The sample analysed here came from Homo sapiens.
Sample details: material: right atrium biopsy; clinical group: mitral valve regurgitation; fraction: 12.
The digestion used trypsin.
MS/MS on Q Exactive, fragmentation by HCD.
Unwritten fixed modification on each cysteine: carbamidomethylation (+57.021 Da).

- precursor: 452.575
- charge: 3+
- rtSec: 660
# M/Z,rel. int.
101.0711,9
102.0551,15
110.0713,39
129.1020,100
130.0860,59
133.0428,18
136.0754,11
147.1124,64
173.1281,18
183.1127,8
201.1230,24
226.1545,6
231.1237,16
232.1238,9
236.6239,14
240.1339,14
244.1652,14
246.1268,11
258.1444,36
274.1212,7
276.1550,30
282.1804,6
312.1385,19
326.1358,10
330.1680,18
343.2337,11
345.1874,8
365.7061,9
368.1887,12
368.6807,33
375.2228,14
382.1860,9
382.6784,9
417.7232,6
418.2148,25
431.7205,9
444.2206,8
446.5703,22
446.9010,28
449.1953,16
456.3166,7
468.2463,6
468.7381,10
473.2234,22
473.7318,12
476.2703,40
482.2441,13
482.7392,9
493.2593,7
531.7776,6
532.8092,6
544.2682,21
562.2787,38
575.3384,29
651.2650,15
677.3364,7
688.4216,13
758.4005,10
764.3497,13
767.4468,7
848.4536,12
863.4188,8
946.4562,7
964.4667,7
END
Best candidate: QNKHCLVTVEK
Match probability: 0.99
Lower-ranked matches: -
Monoisotopic mass: 1354.7027 Da
Bond coverage: 8 of 10
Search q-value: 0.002
Order not shown by the fragments: Q1-K3
Peak identities: {"y1": 147.1124, "y2": 276.1550, "y3": 375.2228, "y4": 476.2703, "y5": 575.3384, "y6": 688.4216, "y7": 848.4536, "y8^2": 493.2593, "y1-H2O": 129.1020, "y1-NH3": 130.0860, "y2-H2O": 258.1444, "b5-NH3": 651.2650, "b5-NH3^2": 326.1358, "b6-NH3": 764.3497, "b6-H2O^2": 382.1860, "b6-NH3^2": 382.6784, "b7-NH3": 863.4188, "b7-H2O^2": 431.7205, "b8-NH3": 964.4667, "b8-H2O^2": 482.2441, "b8-NH3^2": 482.7392, "b9-H2O^2": 531.7776, "a1": 101.0711, "prec-H2O^3": 446.5703, "prec-NH3^3": 446.9010, "VT-CO internal": 173.1281, "VT-H2O internal": 183.1127, "VT internal": 201.1230, "CL-CO internal": 246.1268, "CL internal": 274.1212, "TVE internal": 330.1680, "imm E": 102.0551, "imm H": 110.0713, "imm C(cam)": 133.0428}